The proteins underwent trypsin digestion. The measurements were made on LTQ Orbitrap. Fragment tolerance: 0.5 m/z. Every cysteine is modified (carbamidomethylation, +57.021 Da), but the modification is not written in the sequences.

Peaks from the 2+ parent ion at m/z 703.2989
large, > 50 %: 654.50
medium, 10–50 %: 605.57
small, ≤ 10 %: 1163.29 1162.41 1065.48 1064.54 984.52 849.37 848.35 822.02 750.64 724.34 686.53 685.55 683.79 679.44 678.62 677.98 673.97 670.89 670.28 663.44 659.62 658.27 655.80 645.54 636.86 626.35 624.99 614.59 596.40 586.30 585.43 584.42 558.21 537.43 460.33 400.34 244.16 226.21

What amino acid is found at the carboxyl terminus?
K (lysine).

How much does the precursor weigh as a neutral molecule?
1404.583 Da [(m/z − 1.00728) × 2].

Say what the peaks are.
y2	244.16
y6	584.42
y8	848.35
y10++	586.30
b4	558.21
b10	1162.41
b4-H3PO4	460.33
b6-H3PO4	724.34
b10-H3PO4	1064.54
precursor-H3PO4++	654.50
y6 M+1	585.43
y8 M+1	849.37
b10-H3PO4 M+1	1065.48
b10 M+1	1163.29

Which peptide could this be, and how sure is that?
SFRS[+79.9663]PS[+79.9663]PSGVPK
How sure: fairly high

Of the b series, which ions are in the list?
b4 and b10.

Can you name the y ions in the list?
y2, y6, y8 and y10.